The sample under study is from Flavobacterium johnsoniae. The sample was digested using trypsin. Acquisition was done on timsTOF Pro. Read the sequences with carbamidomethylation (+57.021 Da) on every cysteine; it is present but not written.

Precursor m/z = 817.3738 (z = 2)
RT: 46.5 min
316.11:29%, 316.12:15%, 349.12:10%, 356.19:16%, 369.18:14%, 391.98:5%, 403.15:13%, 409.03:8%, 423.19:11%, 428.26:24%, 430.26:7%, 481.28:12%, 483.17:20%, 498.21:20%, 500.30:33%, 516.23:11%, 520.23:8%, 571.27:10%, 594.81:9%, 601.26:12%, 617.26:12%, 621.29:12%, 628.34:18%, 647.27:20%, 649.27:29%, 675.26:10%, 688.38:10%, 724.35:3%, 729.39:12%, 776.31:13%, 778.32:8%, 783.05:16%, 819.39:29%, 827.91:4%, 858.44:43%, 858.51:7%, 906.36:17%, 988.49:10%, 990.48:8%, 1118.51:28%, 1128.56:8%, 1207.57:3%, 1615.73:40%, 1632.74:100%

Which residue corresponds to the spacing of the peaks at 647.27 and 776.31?
Observed difference: 129.04. Matching residue: glutamate (E). Residue mass: 129.04.

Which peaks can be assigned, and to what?
428.26,y4+
628.34,y6+
729.39,y7+
858.44,y8+
1118.51,y10+
724.35,y13++
316.11,b3+
403.15,b4+
516.23,b5+
647.27,b6+
776.31,b7+
356.19,y7-H2O++
498.21,b5-H2O+

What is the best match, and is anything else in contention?
EGESIMEETEAGPVR
Probability: 0.99
Lower-ranked matches: -